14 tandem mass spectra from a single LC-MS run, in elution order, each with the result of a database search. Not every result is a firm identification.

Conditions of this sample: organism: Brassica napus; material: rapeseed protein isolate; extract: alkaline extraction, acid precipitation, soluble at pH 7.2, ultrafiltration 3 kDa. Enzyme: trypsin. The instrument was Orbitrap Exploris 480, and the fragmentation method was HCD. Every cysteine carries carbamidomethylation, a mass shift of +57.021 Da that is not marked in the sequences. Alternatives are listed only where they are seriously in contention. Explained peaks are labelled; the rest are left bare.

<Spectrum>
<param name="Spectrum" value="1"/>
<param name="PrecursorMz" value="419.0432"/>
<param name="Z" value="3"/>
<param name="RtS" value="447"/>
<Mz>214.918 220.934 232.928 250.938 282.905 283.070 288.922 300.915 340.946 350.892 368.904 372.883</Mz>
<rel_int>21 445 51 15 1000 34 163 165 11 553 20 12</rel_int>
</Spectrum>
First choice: unassigned

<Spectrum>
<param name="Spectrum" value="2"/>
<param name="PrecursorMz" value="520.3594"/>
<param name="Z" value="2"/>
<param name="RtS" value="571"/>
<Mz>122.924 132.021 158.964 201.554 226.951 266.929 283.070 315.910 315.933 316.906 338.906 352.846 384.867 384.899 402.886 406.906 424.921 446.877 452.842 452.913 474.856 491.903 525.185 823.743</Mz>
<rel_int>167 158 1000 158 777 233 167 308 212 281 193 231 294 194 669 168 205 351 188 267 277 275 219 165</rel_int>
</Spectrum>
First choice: none found

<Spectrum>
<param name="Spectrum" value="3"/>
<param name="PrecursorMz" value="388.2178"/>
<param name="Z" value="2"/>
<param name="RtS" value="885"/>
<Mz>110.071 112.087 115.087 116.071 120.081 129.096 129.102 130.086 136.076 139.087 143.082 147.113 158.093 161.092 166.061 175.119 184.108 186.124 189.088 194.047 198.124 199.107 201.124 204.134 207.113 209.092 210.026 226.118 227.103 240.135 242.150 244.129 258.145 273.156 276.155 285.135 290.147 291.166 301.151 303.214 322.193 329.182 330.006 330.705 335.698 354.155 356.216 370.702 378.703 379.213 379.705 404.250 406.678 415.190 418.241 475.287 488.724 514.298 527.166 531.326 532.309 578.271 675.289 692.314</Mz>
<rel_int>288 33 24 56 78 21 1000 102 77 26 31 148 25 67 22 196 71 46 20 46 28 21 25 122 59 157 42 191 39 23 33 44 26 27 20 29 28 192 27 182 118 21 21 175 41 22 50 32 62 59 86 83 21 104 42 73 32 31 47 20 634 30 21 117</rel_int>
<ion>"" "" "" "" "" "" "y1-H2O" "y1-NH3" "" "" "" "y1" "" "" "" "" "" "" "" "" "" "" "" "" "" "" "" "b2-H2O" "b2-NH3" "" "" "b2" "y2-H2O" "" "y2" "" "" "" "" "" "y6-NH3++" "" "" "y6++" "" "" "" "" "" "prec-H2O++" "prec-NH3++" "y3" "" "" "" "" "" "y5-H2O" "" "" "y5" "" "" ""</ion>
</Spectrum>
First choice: DKAGKEK
ID confidence: uncertain
Next best: KDGKAEK - outside chance
The evidence is split between these peptides.

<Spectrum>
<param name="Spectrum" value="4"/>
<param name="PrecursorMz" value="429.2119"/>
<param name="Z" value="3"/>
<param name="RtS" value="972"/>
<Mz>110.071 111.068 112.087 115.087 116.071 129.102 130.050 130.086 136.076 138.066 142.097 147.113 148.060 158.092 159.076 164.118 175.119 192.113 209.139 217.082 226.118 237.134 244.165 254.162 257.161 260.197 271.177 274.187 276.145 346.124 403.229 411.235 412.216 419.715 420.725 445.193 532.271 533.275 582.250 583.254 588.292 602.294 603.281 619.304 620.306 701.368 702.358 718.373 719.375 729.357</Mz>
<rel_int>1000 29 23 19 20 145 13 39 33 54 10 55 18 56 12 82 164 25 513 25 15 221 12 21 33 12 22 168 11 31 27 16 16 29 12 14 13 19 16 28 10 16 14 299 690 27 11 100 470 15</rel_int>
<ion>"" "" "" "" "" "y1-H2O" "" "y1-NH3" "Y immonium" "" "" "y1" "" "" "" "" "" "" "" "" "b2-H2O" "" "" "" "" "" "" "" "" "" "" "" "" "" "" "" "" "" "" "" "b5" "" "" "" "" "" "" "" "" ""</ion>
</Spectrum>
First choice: DKSKESYETAK
ID confidence: uncertain
Next best: none

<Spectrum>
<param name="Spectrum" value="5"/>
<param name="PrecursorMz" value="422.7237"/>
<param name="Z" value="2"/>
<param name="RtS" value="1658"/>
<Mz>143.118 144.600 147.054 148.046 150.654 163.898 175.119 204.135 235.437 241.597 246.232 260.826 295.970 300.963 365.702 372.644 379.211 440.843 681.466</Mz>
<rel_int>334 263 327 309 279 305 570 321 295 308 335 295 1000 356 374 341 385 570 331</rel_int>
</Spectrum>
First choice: unassigned

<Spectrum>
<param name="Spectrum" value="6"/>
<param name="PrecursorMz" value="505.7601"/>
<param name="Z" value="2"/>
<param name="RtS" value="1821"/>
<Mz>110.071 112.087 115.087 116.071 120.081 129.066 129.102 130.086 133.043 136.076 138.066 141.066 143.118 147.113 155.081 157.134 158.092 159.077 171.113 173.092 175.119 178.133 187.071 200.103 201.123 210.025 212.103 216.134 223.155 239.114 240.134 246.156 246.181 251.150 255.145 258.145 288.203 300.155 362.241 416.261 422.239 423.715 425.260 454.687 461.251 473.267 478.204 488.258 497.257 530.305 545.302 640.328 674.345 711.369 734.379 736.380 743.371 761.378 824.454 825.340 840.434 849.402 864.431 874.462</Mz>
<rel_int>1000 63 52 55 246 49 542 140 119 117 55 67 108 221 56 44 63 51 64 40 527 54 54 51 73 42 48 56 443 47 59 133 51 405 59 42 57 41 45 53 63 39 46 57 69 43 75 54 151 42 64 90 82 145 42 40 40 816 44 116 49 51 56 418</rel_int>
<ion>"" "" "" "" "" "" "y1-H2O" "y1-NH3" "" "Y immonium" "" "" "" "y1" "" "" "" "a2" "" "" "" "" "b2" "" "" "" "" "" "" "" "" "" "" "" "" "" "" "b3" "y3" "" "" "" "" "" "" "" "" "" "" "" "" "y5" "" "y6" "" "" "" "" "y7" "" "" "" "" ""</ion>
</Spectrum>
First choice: ADLAYDSKK
ID confidence: favoured
Next best: none
Apparently also in the isolation window: HLSEEAVAR [z=2] - y1 175.12, y2 246.16, b2 251.15, y4 416.26, y5 545.30, y6 674.35, y7 761.38, y8 874.46

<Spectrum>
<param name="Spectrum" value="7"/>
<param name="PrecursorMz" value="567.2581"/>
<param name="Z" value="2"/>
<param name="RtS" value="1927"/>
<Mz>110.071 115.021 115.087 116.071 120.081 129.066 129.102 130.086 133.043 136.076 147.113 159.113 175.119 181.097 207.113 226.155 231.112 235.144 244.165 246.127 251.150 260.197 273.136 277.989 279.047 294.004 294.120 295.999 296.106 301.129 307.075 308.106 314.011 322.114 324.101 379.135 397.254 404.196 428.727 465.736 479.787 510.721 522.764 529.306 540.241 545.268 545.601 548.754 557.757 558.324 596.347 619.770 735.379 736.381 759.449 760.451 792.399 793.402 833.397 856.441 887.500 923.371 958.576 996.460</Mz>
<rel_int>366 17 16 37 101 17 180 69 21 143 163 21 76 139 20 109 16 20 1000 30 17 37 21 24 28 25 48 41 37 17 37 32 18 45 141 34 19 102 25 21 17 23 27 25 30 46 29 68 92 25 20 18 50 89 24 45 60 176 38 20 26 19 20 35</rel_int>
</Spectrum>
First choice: no confident match

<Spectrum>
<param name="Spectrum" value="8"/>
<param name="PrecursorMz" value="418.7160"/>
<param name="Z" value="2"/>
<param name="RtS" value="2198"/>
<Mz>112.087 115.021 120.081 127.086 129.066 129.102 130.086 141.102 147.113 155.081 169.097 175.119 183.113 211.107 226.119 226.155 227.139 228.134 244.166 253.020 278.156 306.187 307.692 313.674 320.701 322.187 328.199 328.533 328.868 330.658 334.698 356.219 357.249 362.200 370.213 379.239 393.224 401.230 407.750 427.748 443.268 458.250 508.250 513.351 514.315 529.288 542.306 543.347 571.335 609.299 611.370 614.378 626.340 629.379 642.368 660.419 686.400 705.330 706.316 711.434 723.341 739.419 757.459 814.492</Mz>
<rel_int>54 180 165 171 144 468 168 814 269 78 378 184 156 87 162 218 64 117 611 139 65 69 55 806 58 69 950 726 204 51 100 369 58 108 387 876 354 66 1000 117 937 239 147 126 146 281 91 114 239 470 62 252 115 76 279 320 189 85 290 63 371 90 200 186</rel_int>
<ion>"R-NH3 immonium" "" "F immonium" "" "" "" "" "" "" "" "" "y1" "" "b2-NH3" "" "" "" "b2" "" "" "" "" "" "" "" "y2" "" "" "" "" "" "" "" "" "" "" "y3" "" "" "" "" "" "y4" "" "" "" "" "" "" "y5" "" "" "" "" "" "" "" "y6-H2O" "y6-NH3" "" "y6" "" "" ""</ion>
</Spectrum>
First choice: LNTDAFR
ID confidence: probable
Next best: none

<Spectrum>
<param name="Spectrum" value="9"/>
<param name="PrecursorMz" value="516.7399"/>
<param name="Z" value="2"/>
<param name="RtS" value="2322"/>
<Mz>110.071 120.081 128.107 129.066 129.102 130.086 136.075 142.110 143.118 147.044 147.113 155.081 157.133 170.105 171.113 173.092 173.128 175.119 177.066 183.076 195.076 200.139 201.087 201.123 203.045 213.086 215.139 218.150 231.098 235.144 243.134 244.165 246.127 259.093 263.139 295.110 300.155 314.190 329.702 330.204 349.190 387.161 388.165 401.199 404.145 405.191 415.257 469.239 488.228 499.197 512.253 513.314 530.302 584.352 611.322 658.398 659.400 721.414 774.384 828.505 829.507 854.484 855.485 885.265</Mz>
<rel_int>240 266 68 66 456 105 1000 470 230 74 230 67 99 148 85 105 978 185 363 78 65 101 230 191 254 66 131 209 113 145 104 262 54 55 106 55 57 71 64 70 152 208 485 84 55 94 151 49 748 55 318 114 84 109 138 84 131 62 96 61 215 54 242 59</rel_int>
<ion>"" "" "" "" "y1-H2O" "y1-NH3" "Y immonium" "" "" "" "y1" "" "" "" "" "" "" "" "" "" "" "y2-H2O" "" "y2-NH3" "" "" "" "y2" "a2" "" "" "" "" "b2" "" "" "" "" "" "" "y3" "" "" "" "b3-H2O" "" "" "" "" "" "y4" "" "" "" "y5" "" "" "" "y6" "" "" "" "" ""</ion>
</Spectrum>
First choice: EEYVYMAK
ID confidence: secure
Next best: none

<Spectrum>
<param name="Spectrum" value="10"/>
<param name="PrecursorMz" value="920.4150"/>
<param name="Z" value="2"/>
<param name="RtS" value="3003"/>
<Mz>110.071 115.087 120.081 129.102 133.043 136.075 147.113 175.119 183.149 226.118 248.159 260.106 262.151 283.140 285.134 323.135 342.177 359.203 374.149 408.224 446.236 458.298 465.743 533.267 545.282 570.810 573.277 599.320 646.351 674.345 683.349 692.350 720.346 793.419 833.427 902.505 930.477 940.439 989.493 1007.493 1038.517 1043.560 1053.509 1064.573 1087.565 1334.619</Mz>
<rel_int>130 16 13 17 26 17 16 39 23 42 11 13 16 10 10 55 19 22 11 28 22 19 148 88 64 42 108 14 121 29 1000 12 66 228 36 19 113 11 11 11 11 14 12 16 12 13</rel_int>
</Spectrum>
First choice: unidentified

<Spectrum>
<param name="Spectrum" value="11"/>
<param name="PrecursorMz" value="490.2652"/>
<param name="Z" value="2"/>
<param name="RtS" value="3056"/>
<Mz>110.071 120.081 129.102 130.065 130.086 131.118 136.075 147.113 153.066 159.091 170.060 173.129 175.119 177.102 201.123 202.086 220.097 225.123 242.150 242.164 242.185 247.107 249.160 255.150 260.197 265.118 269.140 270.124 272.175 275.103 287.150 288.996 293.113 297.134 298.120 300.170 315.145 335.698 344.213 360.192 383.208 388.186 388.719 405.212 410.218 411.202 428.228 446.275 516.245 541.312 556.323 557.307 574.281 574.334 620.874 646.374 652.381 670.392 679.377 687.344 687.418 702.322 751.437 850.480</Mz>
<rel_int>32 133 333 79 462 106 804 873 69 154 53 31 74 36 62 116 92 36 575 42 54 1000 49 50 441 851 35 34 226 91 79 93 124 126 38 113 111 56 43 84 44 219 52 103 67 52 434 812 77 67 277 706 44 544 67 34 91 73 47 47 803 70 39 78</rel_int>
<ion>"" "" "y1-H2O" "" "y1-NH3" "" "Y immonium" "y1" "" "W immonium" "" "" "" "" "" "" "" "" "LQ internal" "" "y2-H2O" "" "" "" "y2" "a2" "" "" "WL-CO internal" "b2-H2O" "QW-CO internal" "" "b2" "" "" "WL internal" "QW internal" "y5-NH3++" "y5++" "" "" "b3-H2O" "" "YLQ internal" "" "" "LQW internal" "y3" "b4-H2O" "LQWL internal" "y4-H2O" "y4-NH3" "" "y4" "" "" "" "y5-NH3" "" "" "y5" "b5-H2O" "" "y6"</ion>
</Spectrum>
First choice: EYLQWLK
ID confidence: secure
Next best: none

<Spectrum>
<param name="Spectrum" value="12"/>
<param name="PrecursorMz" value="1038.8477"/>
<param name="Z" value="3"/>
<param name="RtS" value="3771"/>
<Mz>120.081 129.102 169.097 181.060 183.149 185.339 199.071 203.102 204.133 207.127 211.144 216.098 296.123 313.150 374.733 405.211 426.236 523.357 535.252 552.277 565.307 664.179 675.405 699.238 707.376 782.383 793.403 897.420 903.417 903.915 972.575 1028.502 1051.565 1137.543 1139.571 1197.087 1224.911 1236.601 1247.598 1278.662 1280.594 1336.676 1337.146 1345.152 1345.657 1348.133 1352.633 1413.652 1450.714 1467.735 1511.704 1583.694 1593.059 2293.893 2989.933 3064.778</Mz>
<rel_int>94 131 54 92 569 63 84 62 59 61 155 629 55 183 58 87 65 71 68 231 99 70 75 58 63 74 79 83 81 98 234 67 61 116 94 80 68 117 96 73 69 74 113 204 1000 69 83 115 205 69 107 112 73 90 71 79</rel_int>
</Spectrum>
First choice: no peptide assigned

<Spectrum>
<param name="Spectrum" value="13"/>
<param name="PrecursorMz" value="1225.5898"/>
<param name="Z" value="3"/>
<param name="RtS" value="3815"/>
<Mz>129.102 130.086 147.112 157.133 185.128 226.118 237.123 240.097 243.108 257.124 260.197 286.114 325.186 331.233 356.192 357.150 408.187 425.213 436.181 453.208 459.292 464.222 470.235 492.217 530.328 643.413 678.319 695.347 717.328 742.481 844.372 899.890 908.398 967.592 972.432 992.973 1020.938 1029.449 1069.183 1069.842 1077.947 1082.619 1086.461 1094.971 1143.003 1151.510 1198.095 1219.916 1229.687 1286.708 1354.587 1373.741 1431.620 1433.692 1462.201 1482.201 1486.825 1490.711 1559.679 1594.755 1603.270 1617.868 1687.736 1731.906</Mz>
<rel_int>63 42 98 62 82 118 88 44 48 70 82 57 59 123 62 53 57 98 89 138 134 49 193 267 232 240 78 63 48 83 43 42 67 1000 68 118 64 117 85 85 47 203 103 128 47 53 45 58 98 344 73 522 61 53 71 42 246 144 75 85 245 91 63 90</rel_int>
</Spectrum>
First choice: unknown

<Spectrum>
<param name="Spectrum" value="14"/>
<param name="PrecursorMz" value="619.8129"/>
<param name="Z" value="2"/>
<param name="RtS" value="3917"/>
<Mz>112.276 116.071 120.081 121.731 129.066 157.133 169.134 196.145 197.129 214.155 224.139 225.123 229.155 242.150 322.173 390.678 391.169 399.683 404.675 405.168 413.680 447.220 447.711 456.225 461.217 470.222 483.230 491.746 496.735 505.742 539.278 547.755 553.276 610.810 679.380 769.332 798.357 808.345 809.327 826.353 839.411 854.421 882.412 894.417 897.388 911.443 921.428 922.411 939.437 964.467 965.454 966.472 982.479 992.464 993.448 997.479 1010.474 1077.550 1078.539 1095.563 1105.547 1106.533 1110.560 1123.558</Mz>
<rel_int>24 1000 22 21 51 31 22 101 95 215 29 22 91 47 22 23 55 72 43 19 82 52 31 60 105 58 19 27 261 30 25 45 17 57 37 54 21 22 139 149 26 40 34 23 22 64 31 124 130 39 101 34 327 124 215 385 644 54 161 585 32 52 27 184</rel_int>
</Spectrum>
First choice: no confident match